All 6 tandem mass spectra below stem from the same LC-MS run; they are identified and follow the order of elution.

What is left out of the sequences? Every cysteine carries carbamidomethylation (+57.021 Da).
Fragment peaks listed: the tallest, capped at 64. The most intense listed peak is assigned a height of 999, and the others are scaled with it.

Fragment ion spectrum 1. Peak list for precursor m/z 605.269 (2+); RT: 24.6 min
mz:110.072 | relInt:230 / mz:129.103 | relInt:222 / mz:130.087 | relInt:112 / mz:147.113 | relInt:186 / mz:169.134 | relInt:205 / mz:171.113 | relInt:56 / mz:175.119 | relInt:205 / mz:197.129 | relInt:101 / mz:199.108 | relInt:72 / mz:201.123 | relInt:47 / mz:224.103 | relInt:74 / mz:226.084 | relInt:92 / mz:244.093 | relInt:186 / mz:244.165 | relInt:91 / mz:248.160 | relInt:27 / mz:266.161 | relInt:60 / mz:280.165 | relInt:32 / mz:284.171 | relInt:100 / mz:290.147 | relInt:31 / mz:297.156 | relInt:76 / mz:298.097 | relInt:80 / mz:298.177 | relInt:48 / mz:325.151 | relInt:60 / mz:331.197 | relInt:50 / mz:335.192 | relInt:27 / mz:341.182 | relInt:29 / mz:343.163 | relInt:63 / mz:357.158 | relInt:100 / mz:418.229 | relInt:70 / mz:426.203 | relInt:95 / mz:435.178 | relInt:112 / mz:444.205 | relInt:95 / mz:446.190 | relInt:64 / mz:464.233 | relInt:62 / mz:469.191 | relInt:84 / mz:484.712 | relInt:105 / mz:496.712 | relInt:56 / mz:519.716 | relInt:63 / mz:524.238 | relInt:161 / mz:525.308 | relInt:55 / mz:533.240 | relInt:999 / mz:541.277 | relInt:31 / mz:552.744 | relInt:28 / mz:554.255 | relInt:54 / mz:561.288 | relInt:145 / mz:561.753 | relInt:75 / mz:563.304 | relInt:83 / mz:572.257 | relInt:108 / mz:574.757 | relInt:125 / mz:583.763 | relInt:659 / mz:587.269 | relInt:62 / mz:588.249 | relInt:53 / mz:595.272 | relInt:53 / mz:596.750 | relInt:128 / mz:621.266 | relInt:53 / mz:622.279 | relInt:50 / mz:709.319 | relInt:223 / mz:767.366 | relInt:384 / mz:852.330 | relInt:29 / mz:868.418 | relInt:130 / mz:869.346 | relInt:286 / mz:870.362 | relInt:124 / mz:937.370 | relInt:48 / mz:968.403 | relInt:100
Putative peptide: [+43.0058]-TPVCHQCHK [confident, 99%]
Mods: carbamylation on the N-terminus
Bonds covered: 8 of 8
From protein: PDZ and LIM domain protein 7 (PDLIM7, Q9NR12)
Protein's organism: Homo sapiens
Neutral mass: 1208.523 Da
Explained peaks:
533.240  y8++
869.346  y6+
110.072  immonium H
709.319  y5+
129.103  y1-H2O+
147.113  y1+
596.750  precursor-NH3++
435.178  y6++
130.087  y1-NH3+
572.257  y4+
484.712  y7++
968.403  y7+
357.158  PVC internal
284.171  y2+
444.205  y3+
224.103  b2-H2O+
266.161  y2-H2O+
622.279  PVCHQ internal
341.182  b3+
852.330  y6-NH3+

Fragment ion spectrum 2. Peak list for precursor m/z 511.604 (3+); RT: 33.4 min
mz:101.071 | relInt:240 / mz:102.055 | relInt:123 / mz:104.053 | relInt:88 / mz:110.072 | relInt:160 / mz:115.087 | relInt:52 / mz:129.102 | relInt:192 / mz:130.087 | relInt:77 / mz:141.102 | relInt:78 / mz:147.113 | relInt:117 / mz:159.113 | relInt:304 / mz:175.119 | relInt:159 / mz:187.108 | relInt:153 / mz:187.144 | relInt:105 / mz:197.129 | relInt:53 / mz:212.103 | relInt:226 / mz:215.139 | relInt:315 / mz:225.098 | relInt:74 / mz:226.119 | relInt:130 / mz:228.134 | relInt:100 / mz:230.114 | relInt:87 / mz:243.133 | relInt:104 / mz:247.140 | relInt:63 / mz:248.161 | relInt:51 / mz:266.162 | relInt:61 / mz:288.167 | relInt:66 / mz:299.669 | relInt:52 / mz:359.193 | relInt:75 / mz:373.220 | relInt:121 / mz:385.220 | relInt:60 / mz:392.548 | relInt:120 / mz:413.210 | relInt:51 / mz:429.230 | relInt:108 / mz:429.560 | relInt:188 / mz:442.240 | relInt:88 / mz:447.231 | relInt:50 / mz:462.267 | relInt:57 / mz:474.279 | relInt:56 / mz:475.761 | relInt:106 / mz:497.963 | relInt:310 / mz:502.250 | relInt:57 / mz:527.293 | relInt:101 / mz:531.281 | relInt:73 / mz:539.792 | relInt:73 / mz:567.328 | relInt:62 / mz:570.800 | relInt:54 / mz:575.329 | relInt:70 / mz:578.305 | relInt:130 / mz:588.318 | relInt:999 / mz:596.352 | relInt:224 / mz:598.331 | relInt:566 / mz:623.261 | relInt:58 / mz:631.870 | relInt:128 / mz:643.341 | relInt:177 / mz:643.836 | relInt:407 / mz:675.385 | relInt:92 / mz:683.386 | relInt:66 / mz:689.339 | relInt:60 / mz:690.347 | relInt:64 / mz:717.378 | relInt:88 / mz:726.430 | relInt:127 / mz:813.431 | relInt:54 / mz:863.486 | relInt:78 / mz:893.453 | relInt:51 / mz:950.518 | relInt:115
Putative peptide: [+43.0058]-SVQPQSHKPQPTR [confident, 99%]
Mods: carbamylation on the N-terminus
Bonds covered: 9 of 12
From protein: La-related protein 1 (LARP1, Q6PKG0)
Protein's organism: Homo sapiens
Neutral mass: 1531.790 Da
Explained peaks:
588.318  y10++
598.331  y5+
643.836  y11-NH3++
101.071  immonium Q
212.103  b2-H2O+
643.341  y11-H2O++
110.072  immonium H
175.119  y1+
226.119  QP internal
578.305  PQSHK internal
726.430  y6+
373.220  y3+
392.548  y10+++
950.518  y8+
475.761  y8++
228.134  VQ internal
230.114  b2+
863.486  y7+
225.098  SH internal
539.792  y9++
531.281  y9-NH3++
266.162  HK internal
299.669  y5++

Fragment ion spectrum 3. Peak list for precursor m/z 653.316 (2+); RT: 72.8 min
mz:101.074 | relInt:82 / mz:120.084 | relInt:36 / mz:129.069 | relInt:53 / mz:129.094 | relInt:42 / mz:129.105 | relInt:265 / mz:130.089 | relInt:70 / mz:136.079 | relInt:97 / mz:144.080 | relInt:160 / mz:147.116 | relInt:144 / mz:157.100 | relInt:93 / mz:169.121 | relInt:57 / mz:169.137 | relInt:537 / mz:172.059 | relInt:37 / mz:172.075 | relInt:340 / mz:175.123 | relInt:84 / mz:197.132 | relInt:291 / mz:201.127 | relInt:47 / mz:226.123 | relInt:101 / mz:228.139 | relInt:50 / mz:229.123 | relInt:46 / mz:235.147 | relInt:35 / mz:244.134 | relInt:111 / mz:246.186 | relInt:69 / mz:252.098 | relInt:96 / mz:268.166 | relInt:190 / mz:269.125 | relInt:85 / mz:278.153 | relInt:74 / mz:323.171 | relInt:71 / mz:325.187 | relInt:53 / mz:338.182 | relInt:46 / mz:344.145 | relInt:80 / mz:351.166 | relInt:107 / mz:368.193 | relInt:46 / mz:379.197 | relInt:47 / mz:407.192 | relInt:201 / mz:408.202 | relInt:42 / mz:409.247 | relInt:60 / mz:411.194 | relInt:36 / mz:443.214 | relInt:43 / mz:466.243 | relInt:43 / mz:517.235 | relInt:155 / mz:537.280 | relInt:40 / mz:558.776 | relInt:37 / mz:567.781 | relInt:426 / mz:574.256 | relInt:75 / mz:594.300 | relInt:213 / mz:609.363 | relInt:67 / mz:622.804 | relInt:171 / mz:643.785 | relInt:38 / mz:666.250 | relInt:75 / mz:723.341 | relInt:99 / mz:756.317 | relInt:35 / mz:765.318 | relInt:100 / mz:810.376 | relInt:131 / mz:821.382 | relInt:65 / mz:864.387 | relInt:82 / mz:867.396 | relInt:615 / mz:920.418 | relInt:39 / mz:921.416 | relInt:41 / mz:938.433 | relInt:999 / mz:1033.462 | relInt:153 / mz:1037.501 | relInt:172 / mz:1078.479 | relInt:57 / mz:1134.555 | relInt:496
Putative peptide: [+43.0058]-QPVAGSEGAQYR [confident, 99%]
Mods: carbamylation on the N-terminus
Bonds covered: 10 of 11
From protein: Testin (TES, Q9UGI8)
Protein's organism: Homo sapiens
Neutral mass: 1304.617 Da
Explained peaks:
938.433  y9+
867.396  y8+
1134.555  y11+
567.781  y11++
594.300  y5+
268.166  PVA internal
1037.501  y10+
810.376  y7+
351.166  b3-NH3+
723.341  y6+
252.098  b2-NH3+
269.125  b2+
325.187  PVAG internal
368.193  b3+
338.182  y2+
466.243  y3+
921.416  y9-H2O+ isotope
537.280  y4+
920.418  y9-H2O+
558.776  y11-H2O++

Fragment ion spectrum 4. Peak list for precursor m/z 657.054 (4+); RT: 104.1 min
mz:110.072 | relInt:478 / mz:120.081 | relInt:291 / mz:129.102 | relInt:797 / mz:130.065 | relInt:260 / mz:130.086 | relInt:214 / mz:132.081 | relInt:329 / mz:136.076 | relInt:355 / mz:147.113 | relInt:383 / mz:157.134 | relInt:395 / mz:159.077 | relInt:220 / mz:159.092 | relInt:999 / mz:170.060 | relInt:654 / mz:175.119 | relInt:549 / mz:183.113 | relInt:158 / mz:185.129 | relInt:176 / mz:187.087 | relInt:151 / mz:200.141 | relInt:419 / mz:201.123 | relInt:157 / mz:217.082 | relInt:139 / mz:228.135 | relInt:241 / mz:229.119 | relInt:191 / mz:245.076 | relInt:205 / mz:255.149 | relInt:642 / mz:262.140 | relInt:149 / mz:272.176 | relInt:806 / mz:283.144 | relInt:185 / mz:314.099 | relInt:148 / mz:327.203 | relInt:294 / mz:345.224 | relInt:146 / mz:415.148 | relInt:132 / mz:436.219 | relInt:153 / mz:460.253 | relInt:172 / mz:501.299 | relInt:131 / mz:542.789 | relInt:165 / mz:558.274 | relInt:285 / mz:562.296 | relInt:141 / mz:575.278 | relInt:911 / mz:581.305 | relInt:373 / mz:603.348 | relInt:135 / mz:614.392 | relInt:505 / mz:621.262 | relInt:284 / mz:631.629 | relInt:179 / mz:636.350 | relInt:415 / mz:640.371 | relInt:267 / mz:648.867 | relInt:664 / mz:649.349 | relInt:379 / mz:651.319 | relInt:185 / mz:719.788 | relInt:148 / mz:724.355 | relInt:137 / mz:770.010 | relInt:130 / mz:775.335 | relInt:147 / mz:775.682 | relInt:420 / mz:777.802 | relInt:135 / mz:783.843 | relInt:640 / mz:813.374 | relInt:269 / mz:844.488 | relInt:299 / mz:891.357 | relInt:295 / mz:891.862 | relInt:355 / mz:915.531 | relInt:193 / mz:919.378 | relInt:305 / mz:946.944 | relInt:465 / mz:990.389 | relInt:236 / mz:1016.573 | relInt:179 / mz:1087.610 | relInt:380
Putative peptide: WLDESTPTKPIDNHACLCSHDK isolated at M+1 [fairly confident, 90%]
Mods: only the fixed ones
Bonds covered: 8 of 21
From protein: Ubiquitin carboxyl-terminal hydrolase 48 (USP48, Q86UV5)
Protein's organism: Homo sapiens
Neutral mass: 2624.187 Da (M+1 peak)
Explained peaks:
159.092  immonium W
272.176  a2+
129.102  y1-H2O+
783.843  y13++
110.072  immonium H
946.944  y16++
775.682  y20+++
147.113  y1+
919.378  y7+
327.203  PTK internal
621.262  y10++
813.374  y21+++
130.086  y1-NH3+
631.629  y16+++
262.140  y2+
775.335  y13-NH3++
Likely interfering peptide: QVATALQNLQTK/2 at m/z 657.87, with b2+ 228.135, y5+ 603.348, y7+ 844.488, y8+ 915.531, y9+ 1016.573, y10+ 1087.610

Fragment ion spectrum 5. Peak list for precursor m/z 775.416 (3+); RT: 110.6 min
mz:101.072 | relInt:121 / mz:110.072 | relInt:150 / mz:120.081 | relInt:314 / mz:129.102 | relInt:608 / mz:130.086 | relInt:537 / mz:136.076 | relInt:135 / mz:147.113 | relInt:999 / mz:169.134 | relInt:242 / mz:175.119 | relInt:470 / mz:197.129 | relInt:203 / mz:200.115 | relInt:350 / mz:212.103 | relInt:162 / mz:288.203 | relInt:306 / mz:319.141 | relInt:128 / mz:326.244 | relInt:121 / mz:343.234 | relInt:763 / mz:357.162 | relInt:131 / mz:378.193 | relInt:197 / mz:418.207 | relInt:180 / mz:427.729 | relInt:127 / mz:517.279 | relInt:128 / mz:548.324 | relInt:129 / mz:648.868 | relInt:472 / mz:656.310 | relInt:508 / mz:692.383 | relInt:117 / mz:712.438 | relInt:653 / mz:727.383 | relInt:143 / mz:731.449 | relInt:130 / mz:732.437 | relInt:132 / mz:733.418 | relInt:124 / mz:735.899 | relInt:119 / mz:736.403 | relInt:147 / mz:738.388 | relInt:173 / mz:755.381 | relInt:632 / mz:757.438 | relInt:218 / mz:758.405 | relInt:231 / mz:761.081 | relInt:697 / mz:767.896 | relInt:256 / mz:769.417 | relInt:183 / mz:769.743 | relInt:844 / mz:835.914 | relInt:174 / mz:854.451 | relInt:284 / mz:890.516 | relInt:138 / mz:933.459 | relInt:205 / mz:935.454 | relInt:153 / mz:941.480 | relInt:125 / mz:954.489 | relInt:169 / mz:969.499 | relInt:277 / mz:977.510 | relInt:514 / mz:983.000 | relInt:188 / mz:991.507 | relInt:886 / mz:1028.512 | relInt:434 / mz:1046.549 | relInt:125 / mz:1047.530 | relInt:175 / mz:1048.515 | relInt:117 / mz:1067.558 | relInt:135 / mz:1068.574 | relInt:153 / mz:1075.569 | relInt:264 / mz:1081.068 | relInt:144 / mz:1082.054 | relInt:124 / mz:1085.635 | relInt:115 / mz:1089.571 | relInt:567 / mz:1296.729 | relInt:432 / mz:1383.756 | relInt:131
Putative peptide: [+43.0058]-RPTSNGVVSSPNSTSRPTLPVK [fairly confident, 90%]
Mods: carbamylation on the N-terminus
Bonds covered: 10 of 21
From protein: SUZ RNA-binding domain-containing (SZRD1, Q7Z422)
Protein's organism: Homo sapiens
Neutral mass: 2323.226 Da
Explained peaks:
147.113  y1+
991.507  b19++
769.743  precursor-NH3+++
343.234  y3+
755.381  b7+
129.102  y1-H2O+
1089.571  b21++
130.086  y1-NH3+
656.310  b6+
648.868  y12++
1028.512  b10+
1296.729  y12+
200.115  b1+
854.451  b8+
169.134  PV-CO internal
197.129  PV internal
378.193  b7++
983.000  b19-NH3++
769.417  precursor-H2O+++
835.914  b16++
212.103  PN internal
736.403  y14++ isotope
727.383  y14-NH3++
1383.756  y13+
427.729  b8++
941.480  b9+
735.899  y14++
692.383  y13++
1085.635  y10+

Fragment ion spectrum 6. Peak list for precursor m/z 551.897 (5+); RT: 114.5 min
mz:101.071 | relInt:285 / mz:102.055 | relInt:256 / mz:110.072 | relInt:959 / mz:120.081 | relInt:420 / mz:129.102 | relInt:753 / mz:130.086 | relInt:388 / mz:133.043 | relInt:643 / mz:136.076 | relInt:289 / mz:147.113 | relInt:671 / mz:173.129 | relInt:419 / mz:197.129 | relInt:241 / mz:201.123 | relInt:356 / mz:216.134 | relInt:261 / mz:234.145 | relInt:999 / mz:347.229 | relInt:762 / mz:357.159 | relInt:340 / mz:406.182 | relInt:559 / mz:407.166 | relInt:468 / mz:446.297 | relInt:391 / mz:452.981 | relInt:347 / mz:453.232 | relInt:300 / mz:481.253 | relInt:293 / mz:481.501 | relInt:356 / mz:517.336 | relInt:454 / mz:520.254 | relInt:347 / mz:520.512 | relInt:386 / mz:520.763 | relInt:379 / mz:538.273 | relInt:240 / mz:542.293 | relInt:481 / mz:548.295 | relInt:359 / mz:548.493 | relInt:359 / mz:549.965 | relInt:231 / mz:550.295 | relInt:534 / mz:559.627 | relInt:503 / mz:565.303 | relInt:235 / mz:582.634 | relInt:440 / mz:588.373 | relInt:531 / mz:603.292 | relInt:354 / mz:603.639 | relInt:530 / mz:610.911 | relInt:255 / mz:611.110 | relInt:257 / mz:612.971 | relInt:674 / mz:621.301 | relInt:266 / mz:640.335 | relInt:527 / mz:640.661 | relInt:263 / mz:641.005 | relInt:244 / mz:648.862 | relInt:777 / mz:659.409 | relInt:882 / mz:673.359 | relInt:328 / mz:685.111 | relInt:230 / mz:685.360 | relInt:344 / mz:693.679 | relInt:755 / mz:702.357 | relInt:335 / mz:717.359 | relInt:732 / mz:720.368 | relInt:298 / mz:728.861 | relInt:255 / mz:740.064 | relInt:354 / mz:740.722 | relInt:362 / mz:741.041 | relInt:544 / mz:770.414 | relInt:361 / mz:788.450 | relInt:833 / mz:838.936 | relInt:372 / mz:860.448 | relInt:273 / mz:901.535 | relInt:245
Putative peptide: QGTHITVVSHSRPVGHCLEAAAVLSK isolated at M+1 [fairly confident, 90%]
Mods: only the fixed ones
Bonds covered: 13 of 25
From protein: Pyruvate dehydrogenase E1 component subunit beta, mitochondrial (PDHB, P11177)
Protein's organism: Homo sapiens
Neutral mass: 2754.449 Da (M+1 peak)
Explained peaks:
234.145  y2+
110.072  immonium H
659.409  y7+
788.450  y8+
347.229  y3+
129.102  y1-H2O+
147.113  y1+
133.043  immonium C(cam)
406.182  b4-H2O+
588.373  y6+
640.335  y18+++
407.166  b4-NH3+
517.336  y5+
173.129  TV-CO internal
446.297  y4+
130.086  y1-NH3+
838.936  b16-NH3++
548.493  precursor-NH3^5 isotope
548.295  precursor-NH3^5
201.123  TV internal
740.064  y21+++
520.254  b5-NH3+
673.359  y19+++
720.368  b7-NH3+
101.071  a1+
621.301  b6-NH3+
216.134  y2-H2O+
102.055  immonium E
901.535  y9+
197.129  PV internal
565.303  b16+++

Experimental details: The sample material stems from Homo sapiens. Conditions of this sample: material: cell line; strain: KURAMOCHI. The peptides come from proteins digested with trypsin. These are HCD spectra.